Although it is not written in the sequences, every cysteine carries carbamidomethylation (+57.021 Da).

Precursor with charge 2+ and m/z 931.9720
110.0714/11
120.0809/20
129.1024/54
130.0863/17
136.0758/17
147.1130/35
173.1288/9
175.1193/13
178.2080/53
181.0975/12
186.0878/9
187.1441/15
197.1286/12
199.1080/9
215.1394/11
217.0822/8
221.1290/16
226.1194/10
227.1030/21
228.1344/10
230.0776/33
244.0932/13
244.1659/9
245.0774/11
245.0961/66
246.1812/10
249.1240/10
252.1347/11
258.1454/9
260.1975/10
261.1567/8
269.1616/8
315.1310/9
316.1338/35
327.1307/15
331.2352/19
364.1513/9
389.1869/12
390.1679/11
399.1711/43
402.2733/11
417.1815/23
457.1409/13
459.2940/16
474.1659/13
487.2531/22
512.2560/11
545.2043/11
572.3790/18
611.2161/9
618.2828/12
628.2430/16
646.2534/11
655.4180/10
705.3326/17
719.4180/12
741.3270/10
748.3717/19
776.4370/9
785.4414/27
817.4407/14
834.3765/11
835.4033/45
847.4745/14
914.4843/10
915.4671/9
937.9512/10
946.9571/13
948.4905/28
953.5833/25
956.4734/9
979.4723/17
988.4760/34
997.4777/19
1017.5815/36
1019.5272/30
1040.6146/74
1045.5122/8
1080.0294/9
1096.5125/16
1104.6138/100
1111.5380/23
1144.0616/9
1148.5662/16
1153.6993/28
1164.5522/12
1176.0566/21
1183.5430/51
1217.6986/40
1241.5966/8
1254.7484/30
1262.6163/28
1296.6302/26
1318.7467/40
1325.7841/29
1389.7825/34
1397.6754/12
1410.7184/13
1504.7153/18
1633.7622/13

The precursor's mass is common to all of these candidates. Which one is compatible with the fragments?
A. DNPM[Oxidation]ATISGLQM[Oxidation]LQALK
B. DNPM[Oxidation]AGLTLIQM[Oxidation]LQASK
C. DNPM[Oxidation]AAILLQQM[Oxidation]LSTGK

Answer: A

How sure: confident
Assigned peaks: 129.1024: y1-H2O, 130.0863: y1-NH3, 147.1130: y1, 230.0776: b2, 258.1454: int. ISG, 260.1975: y2, 316.1338: int. PM[Oxidation]A, 327.1307: b3, 331.2352: y3, 389.1869: int. LQM[Oxidation], 417.1815: int. PM[Oxidation]AT, 457.1409: b4-NH3, 459.2940: y4, 474.1659: b4, 545.2043: b5, 572.3790: y5, 628.2430: b6-H2O, 646.2534: b6, 655.4180: y6-CH4SO, 719.4180: y6, 741.3270: b7-H2O, 785.4414: y15-CH4SO^2, 817.4407: y15^2, 847.4745: y7, 953.5833: y9-CH4SO, 1017.5815: y9, 1040.6146: y10-CH4SO, 1104.6138: y10, 1153.6993: y11-CH4SO, 1217.6986: y11, 1254.7484: y12-CH4SO, 1318.7467: y12, 1325.7841: y13-CH4SO, 1389.7825: y13